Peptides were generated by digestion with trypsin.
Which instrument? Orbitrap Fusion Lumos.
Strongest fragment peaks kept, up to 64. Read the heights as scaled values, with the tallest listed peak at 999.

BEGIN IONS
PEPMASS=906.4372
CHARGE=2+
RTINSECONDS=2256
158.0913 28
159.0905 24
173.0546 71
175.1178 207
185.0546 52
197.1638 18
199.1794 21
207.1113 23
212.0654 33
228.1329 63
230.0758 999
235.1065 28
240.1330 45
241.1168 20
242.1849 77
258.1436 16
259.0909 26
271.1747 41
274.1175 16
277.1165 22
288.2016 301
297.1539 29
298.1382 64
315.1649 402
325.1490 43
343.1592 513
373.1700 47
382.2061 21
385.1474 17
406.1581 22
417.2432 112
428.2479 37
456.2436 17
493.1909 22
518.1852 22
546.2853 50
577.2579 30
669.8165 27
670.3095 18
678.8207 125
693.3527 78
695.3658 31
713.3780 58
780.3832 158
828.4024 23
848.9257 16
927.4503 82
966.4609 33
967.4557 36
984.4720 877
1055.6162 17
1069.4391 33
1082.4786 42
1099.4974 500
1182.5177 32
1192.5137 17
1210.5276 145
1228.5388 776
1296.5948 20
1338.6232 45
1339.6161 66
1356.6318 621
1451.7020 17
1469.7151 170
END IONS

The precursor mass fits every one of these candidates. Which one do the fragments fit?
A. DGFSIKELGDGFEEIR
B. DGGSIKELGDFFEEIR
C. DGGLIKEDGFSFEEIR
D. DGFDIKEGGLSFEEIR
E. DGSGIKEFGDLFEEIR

The answer is C.

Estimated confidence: 0.99
Assignments: 158.0913 y1-NH3+ | 173.0546 b2+ | 175.1178 y1+ | 207.1113 int FS-CO | 212.0654 b3-H2O+ | 228.1329 int GGL | 230.0758 b3+ | 235.1065 int FS | 240.1330 int KE-H2O | 242.1849 int IK | 258.1436 int KE | 259.0909 int EE | 271.1747 y2-NH3+ | 277.1165 int FE | 288.2016 y2+ | 315.1649 a4+ | 325.1490 b4-H2O+ | 343.1592 b4+ | 373.1700 int KED | 406.1581 int FEE | 417.2432 y3+ | 428.2479 a5+ | 456.2436 b5+ | 493.1909 int SFEE | 546.2853 y4+ | 669.8165 y11-H2O++ | 670.3095 y11-NH3++ | 678.8207 y11++ | 693.3527 y5+ | 695.3658 b7-H2O+ | 713.3780 b7+ | 780.3832 y6+ | 828.4024 b8+ | 848.9257 y15++ | 927.4503 y7+ | 966.4609 y8-H2O+ | 967.4557 y8-H2O+ 13C | 984.4720 y8+ | 1082.4786 y9-NH3+ | 1099.4974 y9+ | 1210.5276 y10-H2O+ | 1228.5388 y10+ | 1338.6232 y11-H2O+ | 1339.6161 y11-NH3+ | 1356.6318 y11+ | 1451.7020 y12-H2O+ | 1469.7151 y12+